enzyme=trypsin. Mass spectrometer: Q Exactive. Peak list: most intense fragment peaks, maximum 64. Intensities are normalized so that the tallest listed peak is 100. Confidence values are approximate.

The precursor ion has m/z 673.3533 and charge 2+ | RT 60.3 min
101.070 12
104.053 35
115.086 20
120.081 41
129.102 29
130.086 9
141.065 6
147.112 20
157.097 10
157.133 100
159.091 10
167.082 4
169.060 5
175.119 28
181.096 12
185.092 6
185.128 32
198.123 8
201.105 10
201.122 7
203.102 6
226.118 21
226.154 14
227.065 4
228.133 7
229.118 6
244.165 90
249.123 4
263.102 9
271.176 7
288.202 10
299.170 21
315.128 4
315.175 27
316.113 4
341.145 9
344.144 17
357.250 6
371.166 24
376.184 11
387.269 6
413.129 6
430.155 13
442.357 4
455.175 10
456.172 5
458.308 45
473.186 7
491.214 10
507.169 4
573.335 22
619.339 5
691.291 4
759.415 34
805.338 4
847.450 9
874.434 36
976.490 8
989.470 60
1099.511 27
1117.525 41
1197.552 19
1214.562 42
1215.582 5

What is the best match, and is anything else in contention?
1. AINAEDIDFIPK [0.99]

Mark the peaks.
  120.081 F immonium
  129.102 y1-H2O
  130.086 y1-NH3
  147.112 y1
  157.133 a2
  185.128 b2
  226.154 y2-H2O
  244.165 y2
  271.176 a3
  299.170 b3
  315.128 internal-NAE
  316.113 internal-AED
  344.144 internal-DID
  357.250 y3
  376.184 internal-IDF
  430.155 internal-NAED
  473.186 internal-EDID
  491.214 internal-DIDF
  619.339 y5
  847.450 y7
  976.490 y8
  989.470 b9
Looks chimeric with: MPQDDWDAVLR, charge 2, m/z 673.31; its peaks: y1 175.119, y2 288.202, y3 387.269, y4 458.308, y5 573.335, y6 759.415, y7 874.434, y9 1117.525